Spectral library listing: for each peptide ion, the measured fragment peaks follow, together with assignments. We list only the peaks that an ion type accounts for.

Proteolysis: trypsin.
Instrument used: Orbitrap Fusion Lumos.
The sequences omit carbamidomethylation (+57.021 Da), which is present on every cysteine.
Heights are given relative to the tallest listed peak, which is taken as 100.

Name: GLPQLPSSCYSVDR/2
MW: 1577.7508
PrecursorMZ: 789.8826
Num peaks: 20
136.08 3 imm(Y)
143.12 3 a(2)
175.12 8 y(1)
198.12 5 int(PQ-CO)
226.12 44 int(PQ)
268.16 2 b(3)
339.20 16 int(LPQ)
396.22 6 b(4)
476.25 3 y(4)
481.31 5 a(5)
509.31 3 b(5)
704.82 3 y(12)(2+)
886.37 4 y(7)
973.40 5 y(8)
1052.44 5 y(9)-H2O
1070.45 100 y(9)
1183.54 24 y(10)
1294.57 2 y(11)-NH3
1311.60 3 y(11)
1391.62 3 y(12)-NH3
Chance of being right: 99%